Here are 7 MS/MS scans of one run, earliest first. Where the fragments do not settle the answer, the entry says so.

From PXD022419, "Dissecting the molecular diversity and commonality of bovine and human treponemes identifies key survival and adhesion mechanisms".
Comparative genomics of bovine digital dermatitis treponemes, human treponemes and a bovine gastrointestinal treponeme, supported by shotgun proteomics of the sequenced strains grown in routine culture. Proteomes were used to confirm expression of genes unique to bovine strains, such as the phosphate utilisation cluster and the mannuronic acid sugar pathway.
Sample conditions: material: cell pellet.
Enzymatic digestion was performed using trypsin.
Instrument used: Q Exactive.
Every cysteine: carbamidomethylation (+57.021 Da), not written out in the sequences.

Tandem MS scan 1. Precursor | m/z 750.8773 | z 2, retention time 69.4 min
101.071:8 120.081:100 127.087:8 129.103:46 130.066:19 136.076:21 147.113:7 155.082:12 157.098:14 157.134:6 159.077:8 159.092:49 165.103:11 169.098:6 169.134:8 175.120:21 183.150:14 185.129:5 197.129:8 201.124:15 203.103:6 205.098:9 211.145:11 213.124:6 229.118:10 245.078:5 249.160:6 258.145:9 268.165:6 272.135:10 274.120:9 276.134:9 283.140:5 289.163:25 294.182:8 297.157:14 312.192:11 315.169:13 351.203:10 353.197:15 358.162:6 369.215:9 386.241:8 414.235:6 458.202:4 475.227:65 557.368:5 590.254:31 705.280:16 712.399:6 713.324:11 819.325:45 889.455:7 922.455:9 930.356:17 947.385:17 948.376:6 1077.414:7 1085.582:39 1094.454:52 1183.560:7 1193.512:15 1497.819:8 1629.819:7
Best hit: GFIDEIIYNGTMK
ID confidence: 90%
Not ruled out: none
Precursor mass error: +4.7 ppm; Bond coverage: 4 of 12; Protein match: Tryptophan--tRNA ligase (trpS, A0AA87NTC5); Residues: 300-312
Fragment ions:
101.071 8 ?
120.081 100 imm(F)
127.087 8 ?
129.103 46 y_1-H2O
130.066 19 ?
136.076 21 imm(Y)
147.113 7 y_1
155.082 12 ?
157.098 14 ?
157.134 6 ?
159.077 8 ?
159.092 49 ?
165.103 11 ?
169.098 6 ?
169.134 8 ?
175.120 21 ?
183.150 14 ?
185.129 5 ?
197.129 8 ?
201.124 15 ?
203.103 6 ?
205.098 9 b_2
211.145 11 ?
213.124 6 ?
229.118 10 ?
245.078 5 ?
249.160 6 ?
258.145 9 ?
268.165 6 ?
272.135 10 ?
274.120 9 ?
276.134 9 ?
283.140 5 ?
289.163 25 ?
294.182 8 ?
297.157 14 ?
312.192 11 ?
315.169 13 ?
351.203 10 ?
353.197 15 ?
358.162 6 ?
369.215 9 ?
386.241 8 ?
414.235 6 ?
458.202 4 ?
475.227 65 ?
557.368 5 ?
590.254 31 ?
705.280 16 ?
712.399 6 ?
713.324 11 y_6
819.325 45 ?
889.455 7 ?
922.455 9 y_8-NH3
930.356 17 ?
947.385 17 ?
948.376 6 ?
1077.414 7 ?
1085.582 39 ?
1094.454 52 ?
1183.560 7 y_10
1193.512 15 ?
1497.819 8 ?
1629.819 7 ?
Apparently also in the isolation window: GVTGVGPLTSWVFQNDDGENR, 3+, precursor 750.03. Ions: 157.098 (b_2), 175.120 (y_1), 258.145 (b_3), 289.163 (y_2), 315.169 (b_4), 414.235 (b_5), 475.227 (y_4), 590.254 (y_5), 705.280 (y_6), 819.325 (y_7), 947.385 (y_8), 1094.454 (y_9), 1193.512 (y_10)

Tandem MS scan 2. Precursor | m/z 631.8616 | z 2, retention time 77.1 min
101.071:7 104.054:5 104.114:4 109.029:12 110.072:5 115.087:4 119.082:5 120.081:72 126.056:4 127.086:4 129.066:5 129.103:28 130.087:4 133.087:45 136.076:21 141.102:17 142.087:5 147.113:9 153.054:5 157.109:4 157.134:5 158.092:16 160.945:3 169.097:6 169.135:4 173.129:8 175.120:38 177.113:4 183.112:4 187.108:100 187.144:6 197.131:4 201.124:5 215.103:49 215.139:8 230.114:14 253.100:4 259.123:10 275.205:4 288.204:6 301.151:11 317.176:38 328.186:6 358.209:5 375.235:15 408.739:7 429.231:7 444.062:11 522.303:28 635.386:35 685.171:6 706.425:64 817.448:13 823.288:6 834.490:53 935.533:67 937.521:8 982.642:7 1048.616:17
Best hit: DVLTQALFSLR
ID confidence: 70%
Not ruled out: DVLTQAIFSLR 25%
The I/L forms fit the peaks equally well.
Fragment ions (first sequence):
101.071 7 imm(Q)
104.054 5 ?
104.114 4 ?
109.029 12 ?
110.072 5 ?
115.087 4 ?
119.082 5 ?
120.081 72 imm(F)
126.056 4 ?
127.086 4 ?
129.066 5 ?
129.103 28 ?
130.087 4 ?
133.087 45 ?
136.076 21 ?
141.102 17 ?
142.087 5 ?
147.113 9 ?
153.054 5 ?
157.109 4 y_1-H2O
157.134 5 ?
158.092 16 y_1-NH3
160.945 3 ?
169.097 6 ?
169.135 4 ?
173.129 8 SL-CO internal
175.120 38 y_1
177.113 4 ?
183.112 4 SL-H2O internal
187.108 100 a_2
187.144 6 LT-CO internal
197.131 4 ?
201.124 5 SL internal
215.103 49 b_2
215.139 8 LT internal
230.114 14 TQ internal
253.100 4 ?
259.123 10 ?
275.205 4 ?
288.204 6 y_2
301.151 11 TQA internal
317.176 38 ?
328.186 6 b_3
358.209 5 y_3-NH3
375.235 15 y_3
408.739 7 y_7-H2O^2+
429.231 7 b_4
444.062 11 ?
522.303 28 y_4
635.386 35 y_5
685.171 6 ?
706.425 64 y_6
817.448 13 y_7-NH3
823.288 6 ?
834.490 53 y_7
935.533 67 y_8
937.521 8 ?
982.642 7 ?
1048.616 17 y_9

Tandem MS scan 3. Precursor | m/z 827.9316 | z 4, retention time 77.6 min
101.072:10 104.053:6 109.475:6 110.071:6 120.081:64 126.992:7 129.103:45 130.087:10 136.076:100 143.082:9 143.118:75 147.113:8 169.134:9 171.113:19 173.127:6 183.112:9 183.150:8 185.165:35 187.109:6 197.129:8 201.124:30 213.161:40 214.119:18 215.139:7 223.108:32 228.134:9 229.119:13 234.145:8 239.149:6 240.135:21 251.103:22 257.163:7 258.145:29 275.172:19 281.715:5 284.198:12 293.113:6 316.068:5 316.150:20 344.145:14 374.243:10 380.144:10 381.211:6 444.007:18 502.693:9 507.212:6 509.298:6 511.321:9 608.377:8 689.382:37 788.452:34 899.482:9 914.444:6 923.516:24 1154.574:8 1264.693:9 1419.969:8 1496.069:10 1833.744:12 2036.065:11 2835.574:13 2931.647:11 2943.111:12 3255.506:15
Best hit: GISYEVDIDYPVFEKEPLLNAQVSDIVQK
ID confidence: 90%
Not ruled out: none
Precursor mass error: +3.3 ppm; Bond coverage: 7 of 28; Protein match: Deacetylase PdaC domain-containing protein (HMPREF9195_01184, A0AA87NS56); Residues: 39-67
Fragment ions:
101.072 10 imm(Q)
104.053 6 ?
109.475 6 ?
110.071 6 ?
120.081 64 imm(F)
126.992 7 ?
129.103 45 y_1-H2O
130.087 10 y_1-NH3
136.076 100 imm(Y)
143.082 9 ?
143.118 75 a_2
147.113 8 y_1
169.134 9 PV-CO internal
171.113 19 b_2
173.127 6 IS-CO internal
183.112 9 IS-H2O internal
183.150 8 ?
185.165 35 IV-CO internal
187.109 6 VS internal
197.129 8 PV internal
201.124 30 IS internal
213.161 40 IV internal
214.119 18 ?
215.139 7 ?
223.108 32 SY-CO internal
228.134 9 LN internal
229.119 13 EV internal
234.145 8 ?
239.149 6 ?
240.135 21 b_3-H2O
251.103 22 SY internal
257.163 7 y_2-H2O
258.145 29 b_3
275.172 19 y_2
281.715 5 ?
284.198 12 ?
293.113 6 YE internal
316.068 5 ?
316.150 20 SDI internal
344.145 14 EVD internal
374.243 10 y_3
380.144 10 SYE internal
381.211 6 ?
444.007 18 ?
502.693 9 ?
507.212 6 YEVD internal
509.298 6 ?
511.321 9 ?
608.377 8 ?
689.382 37 y_6
788.452 34 y_7
899.482 9 y_8-NH3
914.444 6 ?
923.516 24 ?
1154.574 8 ?
1264.693 9 ?
1419.969 8 ?
1496.069 10 ?
1833.744 12 ?
2036.065 11 ?
2835.574 13 ?
2931.647 11 ?
2943.111 12 ?
3255.506 15 ?

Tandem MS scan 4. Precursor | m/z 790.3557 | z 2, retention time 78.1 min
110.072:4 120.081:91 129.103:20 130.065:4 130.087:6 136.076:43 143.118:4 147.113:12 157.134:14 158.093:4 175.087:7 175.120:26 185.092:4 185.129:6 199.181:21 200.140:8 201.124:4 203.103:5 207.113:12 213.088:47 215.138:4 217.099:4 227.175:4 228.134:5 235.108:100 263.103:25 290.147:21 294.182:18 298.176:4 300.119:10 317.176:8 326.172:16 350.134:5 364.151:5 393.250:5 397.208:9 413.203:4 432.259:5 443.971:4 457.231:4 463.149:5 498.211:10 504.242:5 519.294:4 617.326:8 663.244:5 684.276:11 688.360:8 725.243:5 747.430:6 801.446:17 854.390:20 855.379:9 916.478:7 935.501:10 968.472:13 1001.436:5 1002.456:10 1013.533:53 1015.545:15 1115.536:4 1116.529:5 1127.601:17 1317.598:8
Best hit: DFSDFSEMDIVFK
ID confidence: 99%
Not ruled out: none
Precursor mass error: +3.6 ppm; Bond coverage: 7 of 12; Protein match: Ig-like domain-containing protein (HMPREF9195_00510, A0AA87TFS6); Residues: 1007-1019
Fragment ions:
110.072 4 ?
120.081 91 imm(F)
129.103 20 y_1-H2O
130.065 4 ?
130.087 6 y_1-NH3
136.076 43 ?
143.118 4 ?
147.113 12 y_1
157.134 14 ?
158.093 4 ?
175.087 7 ?
175.120 26 ?
185.092 4 ?
185.129 6 ?
199.181 21 ?
200.140 8 ?
201.124 4 ?
203.103 5 ?
207.113 12 ?
213.088 47 ?
215.138 4 ?
217.099 4 ?
227.175 4 ?
228.134 5 ?
235.108 100 a_2
263.103 25 b_2
290.147 21 ?
294.182 18 y_2
298.176 4 ?
300.119 10 ?
317.176 8 ?
326.172 16 ?
350.134 5 b_3
364.151 5 FSE internal
393.250 5 y_3
397.208 9 ?
413.203 4 ?
432.259 5 ?
443.971 4 ?
457.231 4 ?
463.149 5 SEMD internal
498.211 10 ?
504.242 5 ?
519.294 4 ?
617.326 8 ?
663.244 5 ?
684.276 11 ?
688.360 8 ?
725.243 5 ?
747.430 6 ?
801.446 17 ?
854.390 20 ?
855.379 9 ?
916.478 7 ?
935.501 10 ?
968.472 13 y_8
1001.436 5 ?
1002.456 10 ?
1013.533 53 ?
1015.545 15 ?
1115.536 4 y_9
1116.529 5 ?
1127.601 17 ?
1317.598 8 y_11
Apparently also in the isolation window: NIKYPLVSPDIIPDIAIVDDR, 3+, precursor 789.44. Ions: 175.120 (y_1), 228.134 (b_2), 290.147 (y_2), 504.242 (y_4), 519.294 (b_4), 617.326 (y_5), 688.360 (y_6), 801.446 (y_7), 916.478 (y_8), 1013.533 (y_9)

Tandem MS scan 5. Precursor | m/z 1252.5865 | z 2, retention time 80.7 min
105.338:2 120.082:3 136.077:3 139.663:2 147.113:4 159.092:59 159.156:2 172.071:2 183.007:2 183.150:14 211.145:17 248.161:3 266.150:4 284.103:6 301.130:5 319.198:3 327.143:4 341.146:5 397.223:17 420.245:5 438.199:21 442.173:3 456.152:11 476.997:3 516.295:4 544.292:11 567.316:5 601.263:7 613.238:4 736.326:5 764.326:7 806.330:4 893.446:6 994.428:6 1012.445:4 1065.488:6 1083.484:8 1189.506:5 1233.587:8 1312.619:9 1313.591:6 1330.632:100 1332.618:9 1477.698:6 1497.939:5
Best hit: GTWNGDPLWFPPAGDYYFTATK
ID confidence: 90%
Not ruled out: none
Precursor mass error: +4.0 ppm; Bond coverage: 10 of 21; Protein match: Major surface protein (HMPREF9195_00983, A0AA87NTL4); Residues: 235-256
Fragment ions:
105.338 2 ?
120.082 3 imm(F)
136.077 3 imm(Y)
139.663 2 ?
147.113 4 y_1
159.092 59 imm(W)
159.156 2 ?
172.071 2 NG internal
183.007 2 ?
183.150 14 PL-CO internal
211.145 17 PL internal
248.161 3 y_2
266.150 4 PPA internal
284.103 6 ?
301.130 5 WN internal
319.198 3 y_3
327.143 4 b_3-H2O
341.146 5 PAGD internal
397.223 17 PLW internal
420.245 5 y_4
438.199 21 PPAGD internal
442.173 3 b_4-NH3
456.152 11 ?
476.997 3 ?
516.295 4 ?
544.292 11 PLWF internal
567.316 5 y_5
601.263 7 PPAGDY internal
613.238 4 b_6-H2O
736.326 5 ?
764.326 7 ?
806.330 4 ?
893.446 6 y_7
994.428 6 ?
1012.445 4 ?
1065.488 6 y_9
1083.484 8 ?
1189.506 5 ?
1233.587 8 y_11
1312.619 9 y_12-H2O
1313.591 6 y_12-NH3
1330.632 100 y_12
1332.618 9 ?
1477.698 6 y_13
1497.939 5 ?

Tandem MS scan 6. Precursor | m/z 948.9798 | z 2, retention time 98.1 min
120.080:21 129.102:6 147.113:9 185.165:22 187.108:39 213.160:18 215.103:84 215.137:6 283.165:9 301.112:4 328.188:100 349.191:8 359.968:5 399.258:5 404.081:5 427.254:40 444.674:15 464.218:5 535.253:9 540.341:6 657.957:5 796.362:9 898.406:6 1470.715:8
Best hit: DVLVLLTDMTNFADAMK
ID confidence: 99%
Not ruled out: none
Precursor mass error: +4.1 ppm; Bond coverage: 9 of 16; Protein match: V-type ATP synthase beta chain (atpB, A0AA87NU40); Residues: 231-247
Fragment ions:
120.080 21 imm(F)
129.102 6 y_1-H2O
147.113 9 y_1
185.165 22 VL-CO internal
187.108 39 a_2
213.160 18 VL internal
215.103 84 b_2
215.137 6 ?
283.165 9 ?
301.112 4 ?
328.188 100 b_3
349.191 8 y_3
359.968 5 ?
399.258 5 a_4
404.081 5 ?
427.254 40 b_4
444.674 15 ?
464.218 5 y_4
535.253 9 y_5
540.341 6 b_5
657.957 5 ?
796.362 9 y_7
898.406 6 ?
1470.715 8 ?

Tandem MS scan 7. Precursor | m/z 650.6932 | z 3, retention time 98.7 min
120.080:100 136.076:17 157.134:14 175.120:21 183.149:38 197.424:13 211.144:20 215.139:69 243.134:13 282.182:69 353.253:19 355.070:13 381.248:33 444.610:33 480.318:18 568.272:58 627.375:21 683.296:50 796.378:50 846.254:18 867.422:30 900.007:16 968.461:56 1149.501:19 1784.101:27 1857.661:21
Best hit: LEPLAVVFLTALDETYR
ID confidence: 90%
Not ruled out: none
Precursor mass error: +3.5 ppm; Bond coverage: 7 of 16; Protein match: Glycosyl hydrolase family 13 catalytic domain-containing protein (HMPREF9195_02376, A0AA87NNQ5); Residues: 941-957
Fragment ions:
120.080 100 imm(F)
136.076 17 imm(Y)
157.134 14 ?
175.120 21 y_1
183.149 38 PL-CO internal
197.424 13 ?
211.144 20 PL internal
215.139 69 a_2
243.134 13 b_2
282.182 69 PLA internal
353.253 19 ?
355.070 13 ?
381.248 33 PLAV internal
444.610 33 ?
480.318 18 PLAVV internal
568.272 58 y_4
627.375 21 ?
683.296 50 y_5
796.378 50 y_6
846.254 18 ?
867.422 30 y_7
900.007 16 ?
968.461 56 y_8
1149.501 19 ?
1784.101 27 ?
1857.661 21 ?